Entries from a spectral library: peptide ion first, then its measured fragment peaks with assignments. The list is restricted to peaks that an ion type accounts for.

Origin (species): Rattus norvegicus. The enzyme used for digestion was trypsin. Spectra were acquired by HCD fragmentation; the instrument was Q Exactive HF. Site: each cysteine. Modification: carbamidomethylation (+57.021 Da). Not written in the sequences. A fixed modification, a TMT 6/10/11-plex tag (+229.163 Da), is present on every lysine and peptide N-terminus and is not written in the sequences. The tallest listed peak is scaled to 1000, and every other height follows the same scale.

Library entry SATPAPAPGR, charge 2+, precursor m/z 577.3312
112.088;140 = imm R-NH3
158.093;170 = y1-NH3
175.119;813 = y1
230.170;1000 = intact tag
312.167;550 = y3-NH3
317.204;281 = b1
329.195;122 = y3
388.241;225 = b2
480.260;104 = y5-NH3
489.287;566 = b3
497.287;197 = y5
568.331;217 = y6
657.384;426 = b5
665.375;463 = y7
766.420;131 = y8
825.476;278 = b7
Confidence in the match: 99%

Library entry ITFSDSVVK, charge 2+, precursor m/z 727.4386
120.081;84 = imm F
230.171;1000 = intact tag
315.260;267 = a1
343.255;425 = b1
376.276;560 = y1
444.301;149 = b2
475.347;167 = y2
591.373;69 = b3
661.449;305 = y4
718.430;196 = p-H2O 2+
793.432;293 = b5
863.509;133 = y6
880.462;83 = b6
979.529;150 = b7
1010.573;102 = y7
1078.606;157 = b8
1111.622;347 = y8
Confidence in the match: 99%